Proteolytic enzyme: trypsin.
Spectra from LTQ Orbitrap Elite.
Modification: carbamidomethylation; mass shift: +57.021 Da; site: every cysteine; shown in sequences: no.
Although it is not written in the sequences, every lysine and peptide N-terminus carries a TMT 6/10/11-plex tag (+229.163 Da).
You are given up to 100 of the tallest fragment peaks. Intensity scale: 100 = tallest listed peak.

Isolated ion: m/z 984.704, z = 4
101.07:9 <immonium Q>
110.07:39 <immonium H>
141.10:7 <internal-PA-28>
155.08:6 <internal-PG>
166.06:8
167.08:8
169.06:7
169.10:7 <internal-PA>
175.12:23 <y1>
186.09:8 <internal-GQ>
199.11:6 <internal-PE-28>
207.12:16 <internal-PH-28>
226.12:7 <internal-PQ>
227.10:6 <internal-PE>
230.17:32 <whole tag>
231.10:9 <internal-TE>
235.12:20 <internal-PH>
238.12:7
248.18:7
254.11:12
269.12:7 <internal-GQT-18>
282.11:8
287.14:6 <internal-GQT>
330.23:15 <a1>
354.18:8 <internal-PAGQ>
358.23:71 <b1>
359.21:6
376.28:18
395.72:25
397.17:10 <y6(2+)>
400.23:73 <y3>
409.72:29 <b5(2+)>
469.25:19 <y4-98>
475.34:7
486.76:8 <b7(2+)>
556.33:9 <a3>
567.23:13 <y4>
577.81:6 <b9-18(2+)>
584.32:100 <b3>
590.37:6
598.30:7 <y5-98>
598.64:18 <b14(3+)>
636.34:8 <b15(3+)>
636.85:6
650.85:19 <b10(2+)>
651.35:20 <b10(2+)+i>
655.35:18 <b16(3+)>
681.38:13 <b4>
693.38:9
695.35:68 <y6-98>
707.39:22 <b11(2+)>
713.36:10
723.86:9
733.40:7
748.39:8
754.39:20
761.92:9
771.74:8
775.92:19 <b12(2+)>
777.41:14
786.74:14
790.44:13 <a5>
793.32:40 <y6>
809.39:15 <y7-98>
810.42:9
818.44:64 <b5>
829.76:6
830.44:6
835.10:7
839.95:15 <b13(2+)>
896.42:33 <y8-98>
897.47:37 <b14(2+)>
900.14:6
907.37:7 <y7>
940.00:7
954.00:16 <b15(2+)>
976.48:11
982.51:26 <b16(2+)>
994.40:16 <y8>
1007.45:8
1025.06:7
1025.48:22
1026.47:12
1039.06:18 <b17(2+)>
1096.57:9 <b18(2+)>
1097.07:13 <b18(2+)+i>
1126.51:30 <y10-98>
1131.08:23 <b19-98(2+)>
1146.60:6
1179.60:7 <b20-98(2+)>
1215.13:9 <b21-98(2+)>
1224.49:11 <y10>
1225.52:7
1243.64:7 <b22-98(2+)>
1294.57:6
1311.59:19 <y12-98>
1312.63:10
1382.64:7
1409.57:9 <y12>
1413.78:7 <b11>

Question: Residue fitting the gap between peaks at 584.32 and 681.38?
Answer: A gap of 97.06 fits proline (P), residue mass 97.05.

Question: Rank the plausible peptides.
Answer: {"QPEPHPGSLQLHQDLGLDS[+79.9663]PAGQTESNPES[+79.9663]PQR": "very high, 99%"}

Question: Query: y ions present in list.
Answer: y1, y3, y4, y6, y7, y8, y10 and y12.

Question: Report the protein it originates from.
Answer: Coiled-coil domain-containing protein 86 (Ccdc86, Q5XIB5), residues 85 to 117.

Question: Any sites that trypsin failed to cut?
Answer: The peptide contains none.

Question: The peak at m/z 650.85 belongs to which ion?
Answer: The identity of the m/z 650.85 peak is b10(2+): the first 10 residues (QPEPHPGSLQ), charge 2+.